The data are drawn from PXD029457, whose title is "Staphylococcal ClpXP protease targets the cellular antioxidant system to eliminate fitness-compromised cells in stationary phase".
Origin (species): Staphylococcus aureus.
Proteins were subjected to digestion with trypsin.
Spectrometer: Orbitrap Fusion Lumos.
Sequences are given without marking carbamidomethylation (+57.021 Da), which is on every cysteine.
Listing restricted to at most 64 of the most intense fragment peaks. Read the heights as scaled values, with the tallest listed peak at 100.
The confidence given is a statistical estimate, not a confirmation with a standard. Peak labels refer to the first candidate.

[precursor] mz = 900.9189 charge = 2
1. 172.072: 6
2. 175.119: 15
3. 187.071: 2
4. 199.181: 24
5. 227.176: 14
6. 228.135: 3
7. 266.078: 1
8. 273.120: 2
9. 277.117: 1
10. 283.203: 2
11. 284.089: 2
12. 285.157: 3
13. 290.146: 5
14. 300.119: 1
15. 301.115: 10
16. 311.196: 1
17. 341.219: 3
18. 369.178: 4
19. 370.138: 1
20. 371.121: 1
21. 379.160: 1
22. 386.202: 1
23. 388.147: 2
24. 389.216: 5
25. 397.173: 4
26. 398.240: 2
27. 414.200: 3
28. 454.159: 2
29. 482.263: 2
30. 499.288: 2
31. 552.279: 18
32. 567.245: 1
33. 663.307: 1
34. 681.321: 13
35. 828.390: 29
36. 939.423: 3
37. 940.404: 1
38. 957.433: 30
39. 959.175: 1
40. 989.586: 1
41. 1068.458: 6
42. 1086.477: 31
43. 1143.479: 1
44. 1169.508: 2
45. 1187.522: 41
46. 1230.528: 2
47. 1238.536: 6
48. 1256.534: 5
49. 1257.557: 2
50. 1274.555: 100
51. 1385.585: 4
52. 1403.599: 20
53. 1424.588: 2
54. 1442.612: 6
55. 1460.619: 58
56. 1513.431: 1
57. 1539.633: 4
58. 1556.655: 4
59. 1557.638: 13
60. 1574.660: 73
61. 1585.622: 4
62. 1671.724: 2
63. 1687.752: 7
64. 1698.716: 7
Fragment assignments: 172.072 internal NG, 175.119 y1, 187.071 internal GE, 199.181 a2, 227.176 b2, 228.135 internal LN, 273.120 y2-NH3, 277.117 internal EF, 285.157 internal LNG, 290.146 y2, 301.115 internal NGE, 341.219 b3, 388.147 internal NGES, 389.216 y3, 398.240 b4, 414.200 internal LNGE, 552.279 y4, 663.307 y5-H2O, 681.321 y5, 828.390 y6, 939.423 y7-H2O, 940.404 y7-NH3, 957.433 y7, 1068.458 y8-H2O, 1086.477 y8, 1169.508 y9-H2O, 1187.522 y9, 1256.534 y10-H2O, 1274.555 y10, 1385.585 y11-H2O, 1403.599 y11, 1442.612 y12-H2O, 1460.619 y12, 1556.655 y13-H2O, 1557.638 y13-NH3, 1574.660 y13, 1687.752 y14
Potential peptides:
1. ILNGESTEEFEYVDR | 0.99
Theoretical neutral mass: 1799.8214 Da | Bonds covered: 14 of 14 | Species: Staphylococcus aureus | Residues whose order the peaks leave open: none